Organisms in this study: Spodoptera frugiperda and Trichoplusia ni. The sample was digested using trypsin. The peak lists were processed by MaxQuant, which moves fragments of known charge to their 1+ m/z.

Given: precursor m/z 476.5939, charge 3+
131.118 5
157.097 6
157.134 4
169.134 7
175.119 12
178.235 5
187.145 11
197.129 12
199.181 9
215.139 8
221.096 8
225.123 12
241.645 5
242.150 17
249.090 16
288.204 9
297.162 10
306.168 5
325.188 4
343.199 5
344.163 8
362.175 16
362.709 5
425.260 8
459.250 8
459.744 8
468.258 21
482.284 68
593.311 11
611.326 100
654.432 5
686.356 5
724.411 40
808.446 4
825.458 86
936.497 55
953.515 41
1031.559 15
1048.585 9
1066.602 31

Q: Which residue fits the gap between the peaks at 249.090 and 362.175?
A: The observed gap, 113.085, agrees with the residue mass of leucine or isoleucine (L/I), 113.084.

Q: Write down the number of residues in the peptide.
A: The peptide has 12 residues.

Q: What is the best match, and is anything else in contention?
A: M(ox)TILQTLEGHLR 0.99

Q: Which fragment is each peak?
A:
611.326: y5
825.458: y7
482.284: y4
936.497: y8-NH3
953.515: y8
724.411: y6
1066.602: y9
468.258: y8-H2O²⁺
242.150: LQ internal
249.090: b2
362.175: b3
175.119: y1
197.129: TI-H2O internal
187.145: TI-CO internal
593.311: y5-H2O
297.162: y5-H2O²⁺
1048.585: y9-H2O
288.204: y2
215.139: TI internal
221.096: a2
344.163: b3-H2O
425.260: y3
343.199: LQT internal
686.356: b6-H2O
306.168: y5²⁺
362.709: y6²⁺
241.645: y4²⁺
325.188: LQT-H2O internal

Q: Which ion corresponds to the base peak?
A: m/z 611.326 corresponds to y5, i.e. the last 5 residues (EGHLR), charge 1+.

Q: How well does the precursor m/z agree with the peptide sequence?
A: The calculated value is m/z 476.5940, and the resulting error is -0.3 ppm.